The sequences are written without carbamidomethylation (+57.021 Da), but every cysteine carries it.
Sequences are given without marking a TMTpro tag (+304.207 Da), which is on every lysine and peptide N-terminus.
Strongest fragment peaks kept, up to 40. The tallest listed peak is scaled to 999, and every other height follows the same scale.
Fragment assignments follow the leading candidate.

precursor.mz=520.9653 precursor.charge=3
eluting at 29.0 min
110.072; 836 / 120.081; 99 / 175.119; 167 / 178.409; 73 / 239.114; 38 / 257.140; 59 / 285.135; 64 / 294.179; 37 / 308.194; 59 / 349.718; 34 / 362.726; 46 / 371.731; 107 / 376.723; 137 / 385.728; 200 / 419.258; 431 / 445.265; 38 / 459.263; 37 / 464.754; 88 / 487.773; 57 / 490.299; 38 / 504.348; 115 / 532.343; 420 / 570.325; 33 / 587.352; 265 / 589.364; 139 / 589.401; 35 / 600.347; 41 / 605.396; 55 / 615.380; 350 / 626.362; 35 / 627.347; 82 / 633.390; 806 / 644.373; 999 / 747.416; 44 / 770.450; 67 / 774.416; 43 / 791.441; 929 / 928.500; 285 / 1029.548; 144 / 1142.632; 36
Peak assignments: {"110.072": "imm H", "120.081": "imm F", "175.119": "y1", "239.114": "TH internal", "257.140": "HF-28 internal", "285.135": "HF internal", "294.179": "y5^2", "376.723": "b4-18^2", "385.728": "b4^2", "419.258": "b1", "459.263": "b5^2", "464.754": "y8^2", "487.773": "b6^2", "490.299": "y4", "504.348": "a2", "532.343": "b2", "570.325": "y5-17", "587.352": "y5", "605.396": "a3", "615.380": "b3-18", "626.362": "y6-18", "627.347": "y6-17", "633.390": "b3", "644.373": "y6", "770.450": "b4", "774.416": "y7-17", "791.441": "y7", "928.500": "y8", "1029.548": "y9", "1142.632": "y10"}
Candidate sequences:
  NITHFGPTTLR (0.99)
PTMs: only the fixed ones
Monoisotopic mass: 1559.8745 Da
Error: -0.3 ppm
Intensity explained: 92%
Protein: tRNA (guanine(6)-N(2))-methyltransferase THUMP3 (THUMPD3, Q9BV44)

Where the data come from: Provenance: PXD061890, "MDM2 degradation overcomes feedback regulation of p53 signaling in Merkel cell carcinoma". organism=Homo sapiens. The enzyme used for digestion was trypsin. For these measurements the instrument was Orbitrap Fusion Lumos and fragmentation was done by HCD.